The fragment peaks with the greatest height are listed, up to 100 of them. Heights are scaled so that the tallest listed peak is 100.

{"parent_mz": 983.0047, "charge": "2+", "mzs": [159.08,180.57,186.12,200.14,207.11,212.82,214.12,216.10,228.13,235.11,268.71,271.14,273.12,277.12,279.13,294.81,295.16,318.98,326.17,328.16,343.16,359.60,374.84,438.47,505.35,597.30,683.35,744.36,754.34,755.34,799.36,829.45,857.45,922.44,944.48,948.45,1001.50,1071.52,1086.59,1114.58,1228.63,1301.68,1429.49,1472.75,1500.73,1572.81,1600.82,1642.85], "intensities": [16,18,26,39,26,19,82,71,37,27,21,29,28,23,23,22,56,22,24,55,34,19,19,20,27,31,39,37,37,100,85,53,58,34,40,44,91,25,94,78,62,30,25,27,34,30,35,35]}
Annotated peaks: 216.10 b2, 271.14 internal GNV, 273.12 internal NTG, 295.16 y2, 744.36 b7, 829.45 a8, 857.45 b8, 944.48 b9, 1001.50 b10, 1086.59 a11, 1114.58 b11, 1228.63 b12, 1472.75 a15, 1500.73 b15
Peptide matches:
* TNDGRISISGINTGNVAYL, firm
Modified residues: none; Elemental formula: C83H137N25O30; Monoisotopic mass: 1963.9963 Da; Mass error: -0.7 ppm; Share of listed intensity explained: 40%; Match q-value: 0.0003; From protein: Aspartate aminotransferase (got-2.1, O01804); Position in protein: 392-410; Neutral mass: 1963.995 Da; Order taken from the database: T1-N2, D3-S7, T13-N15, V16-A17, Y18-L19

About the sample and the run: Biological source: Caenorhabditis elegans. The digesting enzyme was chymotrypsin.